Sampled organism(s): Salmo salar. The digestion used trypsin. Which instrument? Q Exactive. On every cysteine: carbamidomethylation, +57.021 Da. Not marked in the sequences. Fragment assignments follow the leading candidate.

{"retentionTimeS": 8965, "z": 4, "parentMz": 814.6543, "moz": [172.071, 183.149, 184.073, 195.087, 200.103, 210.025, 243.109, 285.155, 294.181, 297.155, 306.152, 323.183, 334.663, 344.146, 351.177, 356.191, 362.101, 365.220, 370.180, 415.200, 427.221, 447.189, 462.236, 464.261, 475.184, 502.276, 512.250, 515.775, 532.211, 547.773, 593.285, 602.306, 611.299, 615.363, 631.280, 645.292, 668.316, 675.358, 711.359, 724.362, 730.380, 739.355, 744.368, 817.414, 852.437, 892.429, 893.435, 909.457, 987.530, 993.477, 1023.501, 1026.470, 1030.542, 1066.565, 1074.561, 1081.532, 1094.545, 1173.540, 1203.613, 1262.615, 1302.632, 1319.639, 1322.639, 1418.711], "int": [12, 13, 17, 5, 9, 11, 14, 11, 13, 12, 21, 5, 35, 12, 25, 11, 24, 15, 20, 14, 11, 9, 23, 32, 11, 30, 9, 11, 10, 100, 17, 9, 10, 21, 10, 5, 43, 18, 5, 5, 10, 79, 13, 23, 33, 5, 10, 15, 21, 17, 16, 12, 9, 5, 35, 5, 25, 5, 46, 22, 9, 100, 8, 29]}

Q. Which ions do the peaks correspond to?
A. 294.181 is y2 | 365.220 is y3 | 502.276 is y4 | 615.363 is y5 | 730.380 is y6 | 817.414 is y7 | 987.530 is y9 | 1074.561 is y10 | 1262.615 is y12 | 1319.639 is y13 | 1418.711 is y14 | 1081.532 is y21^2+ | 195.087 is b2 | 351.177 is b4 | 464.261 is b5 | 611.299 is b6 | 306.152 is b6^2+ | 668.316 is b7 | 334.663 is b7^2+ | 739.355 is b8 | 370.180 is b8^2+ | 852.437 is b9 | 909.457 is b10 | 1023.501 is b11 | 512.250 is b11^2+ | 1094.545 is b12 | 547.773 is b12^2+ | 593.285 is b6-H2O | 675.358 is b8-CH4SO | 1030.542 is b12-CH4SO | 323.183 is a4 | 711.359 is a8 | 172.071 is internal GN | 243.109 is internal GNA | 285.155 is internal IGN | 344.146 is internal DDL | 356.191 is internal AIGN | 362.101 is internal MDD | 475.184 is internal LMDD

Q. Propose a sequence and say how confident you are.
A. HGGVIM[Oxidation]GAIGNAVGLMDDLVGGMSGLSDLHAFK
Est. probability: 99%
Other contenders: none close

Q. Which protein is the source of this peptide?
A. Hemoglobin subunit alpha (hba, P11251), residues 60 to 92.